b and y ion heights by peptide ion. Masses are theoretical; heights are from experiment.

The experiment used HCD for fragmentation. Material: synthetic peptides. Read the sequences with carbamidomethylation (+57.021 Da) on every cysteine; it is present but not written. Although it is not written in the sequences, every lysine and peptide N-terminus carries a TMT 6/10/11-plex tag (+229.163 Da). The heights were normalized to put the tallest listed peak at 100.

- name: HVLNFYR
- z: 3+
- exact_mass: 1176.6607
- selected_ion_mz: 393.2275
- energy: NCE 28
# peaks
175.12 ... 8.0 y1+
184.12 ... 11.0 b1++
233.65 ... 12.0 b2++
243.13 ... 2.0 y3++
290.19 ... 6.0 b3++
338.18 ... 11.0 y2+
347.22 ... 9.0 b4++
356.69 ... 1.0 y5++
367.23 ... 100.0 b1+
466.30 ... 63.0 b2+
485.25 ... 21.0 y3+
579.38 ... 4.0 b3+
599.29 ... 60.0 y4+
693.42 ... 3.0 b4+
712.38 ... 14.0 y5+
//

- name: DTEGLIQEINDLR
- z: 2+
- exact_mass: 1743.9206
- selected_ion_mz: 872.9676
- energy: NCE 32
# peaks
175.12 ... 14.8 y1+
288.20 ... 100.0 y2+
345.20 ... 18.5 b1+
446.24 ... 7.4 b2+
575.29 ... 14.8 b3+
630.36 ... 11.1 y5+
632.31 ... 7.4 b4+
745.39 ... 25.9 b5+
759.40 ... 3.7 y6+
858.48 ... 22.2 b6+
887.46 ... 7.4 y7+
986.54 ... 11.1 b7+
1000.54 ... 7.4 y8+
1115.58 ... 14.8 b8+
1170.65 ... 11.1 y10+
1228.66 ... 7.4 b9+
1299.69 ... 3.7 y11+
1400.74 ... 11.1 y12+
1457.73 ... 33.3 b11+
1570.82 ... 3.7 b12+
//

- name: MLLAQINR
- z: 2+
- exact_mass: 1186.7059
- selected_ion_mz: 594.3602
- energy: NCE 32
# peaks
175.12 ... 77.0 y1+
289.16 ... 10.0 y2+
361.21 ... 58.0 b1+
402.25 ... 5.0 y3+
474.29 ... 48.0 b2+
530.30 ... 10.0 y4+
587.38 ... 56.0 b3+
601.34 ... 31.0 y5+
658.42 ... 55.0 b4+
714.43 ... 39.0 y6+
786.47 ... 100.0 b5+
827.51 ... 59.0 y7+
899.56 ... 30.0 b6+
1013.60 ... 27.0 b7+
//

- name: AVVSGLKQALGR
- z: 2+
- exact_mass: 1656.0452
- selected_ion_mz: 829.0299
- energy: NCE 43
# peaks
175.12 ... 23.0 y1+
232.14 ... 8.0 y2+
301.21 ... 100.0 b1+
345.22 ... 4.0 y3+
400.28 ... 64.0 b2+
416.26 ... 10.0 y4+
499.34 ... 19.0 b3+
544.32 ... 5.0 y5+
557.37 ... 13.0 b7++
586.38 ... 13.0 b4+
621.40 ... 10.0 b8++
643.40 ... 14.0 b5+
656.92 ... 6.0 b9++
713.46 ... 3.0 b10++
741.97 ... 3.0 b11++
756.48 ... 12.0 b6+
901.58 ... 4.0 y6+
1071.68 ... 7.0 y8+
1158.72 ... 15.0 y9+
1241.80 ... 4.0 b8+
1257.78 ... 8.0 y10+
1356.85 ... 7.0 y11+
1482.94 ... 6.0 b11+
//

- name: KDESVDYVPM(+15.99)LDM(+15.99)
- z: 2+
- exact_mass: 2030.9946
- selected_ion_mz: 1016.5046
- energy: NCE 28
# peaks
166.05 ... 3.0 y1+
281.08 ... 5.0 y2+
394.16 ... 5.0 y3+
541.20 ... 2.0 y4+
566.82 ... 10.0 b6++
587.43 ... 3.0 b1+
638.25 ... 100.0 y5+
648.35 ... 14.0 b7++
697.88 ... 33.0 b8++
702.46 ... 6.0 b2+
737.32 ... 4.0 y6+
746.41 ... 4.0 b9++
819.93 ... 8.0 b10++
831.50 ... 3.0 b3+
876.47 ... 6.0 b11++
900.38 ... 2.0 y7+
918.53 ... 2.0 b4+
933.98 ... 16.0 b12++
1132.62 ... 14.0 b6+
1295.69 ... 18.0 b7+
1394.76 ... 59.0 b8+
//

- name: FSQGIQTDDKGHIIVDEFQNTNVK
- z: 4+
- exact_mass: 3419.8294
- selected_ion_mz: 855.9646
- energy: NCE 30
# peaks
376.28 ... 100.0 y1+
377.24 ... 5.0 b1+
464.27 ... 5.0 b2+
475.34 ... 45.0 y2+
589.39 ... 55.0 y3+
591.65 ... 85.0 b12+++
592.33 ... 60.0 b3+
629.34 ... 50.0 b13+++
649.35 ... 20.0 b4+
667.04 ... 40.0 b14+++
690.43 ... 45.0 y4+
700.06 ... 15.0 b15+++
738.40 ... 30.0 b16+++
762.43 ... 20.0 b5+
772.43 ... 10.0 y16+++
781.42 ... 25.0 b17+++
789.93 ... 10.0 b10++
804.48 ... 55.0 y5+
818.44 ... 30.0 b11++
824.96 ... 10.0 y12++
830.44 ... 15.0 b18+++
873.13 ... 5.0 b19+++
886.97 ... 40.0 b12++
890.49 ... 10.0 b6+
932.54 ... 15.0 y6+
943.51 ... 25.0 b13++
991.54 ... 5.0 b7+
1000.05 ... 15.0 b14++
1049.59 ... 10.0 b15++
1079.60 ... 10.0 y7+
1106.57 ... 15.0 b8+
1107.10 ... 15.0 b16++
1158.14 ... 5.0 y16++
1208.65 ... 5.0 y8+
1221.59 ... 15.0 b9+
1323.67 ... 10.0 y9+
//

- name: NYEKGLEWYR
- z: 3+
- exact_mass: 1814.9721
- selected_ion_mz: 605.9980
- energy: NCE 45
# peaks
175.12 ... 100.0 y1+
338.18 ... 16.0 y2+
344.21 ... 50.0 b1+
497.29 ... 10.0 b4++
507.28 ... 19.0 b2+
524.26 ... 40.0 y3+
525.80 ... 42.0 b5++
582.34 ... 27.0 b6++
590.84 ... 6.0 y7++
636.32 ... 30.0 b3+
646.87 ... 26.0 b7++
655.36 ... 3.0 y8++
736.89 ... 3.0 y9++
766.39 ... 6.0 y5+
821.44 ... 10.0 b9++
823.41 ... 20.0 y6+
1050.60 ... 2.0 b5+
//

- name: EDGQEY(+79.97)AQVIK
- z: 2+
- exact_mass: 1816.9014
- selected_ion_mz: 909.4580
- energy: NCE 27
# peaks
359.21 ... 20.0 b1+
376.28 ... 79.0 y1+
474.24 ... 100.0 b2+
489.36 ... 34.0 y2+
531.26 ... 7.0 b3+
588.43 ... 13.0 y3+
659.32 ... 15.0 b4+
716.49 ... 7.0 y4+
787.52 ... 5.0 y5+
788.36 ... 14.0 b5+
1030.55 ... 9.0 y6+
1031.39 ... 7.0 b6+
1102.43 ... 5.0 b7+
1230.49 ... 15.0 b8+
1329.56 ... 21.0 b9+
1344.68 ... 51.0 y9+
1442.64 ... 32.0 b10+
1459.70 ... 7.0 y10+
//

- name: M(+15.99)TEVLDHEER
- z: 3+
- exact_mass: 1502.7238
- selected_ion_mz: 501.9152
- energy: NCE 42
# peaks
175.12 ... 45.0 y1+
285.64 ... 46.0 y4++
304.16 ... 56.0 y2+
343.15 ... 14.0 y5++
377.21 ... 16.0 b1+
399.69 ... 7.0 y6++
433.20 ... 45.0 y3+
449.22 ... 4.0 y7++
478.25 ... 25.0 b2+
513.75 ... 3.0 y8++
564.27 ... 2.0 y9++
570.26 ... 100.0 y4+
607.30 ... 53.0 b3+
685.29 ... 54.0 y5+
706.36 ... 16.0 b4+
798.37 ... 29.0 y6+
819.45 ... 1.0 b5+
897.44 ... 6.0 y7+
934.48 ... 2.0 b6+
1026.49 ... 1.0 y8+
1127.53 ... 1.0 y9+
//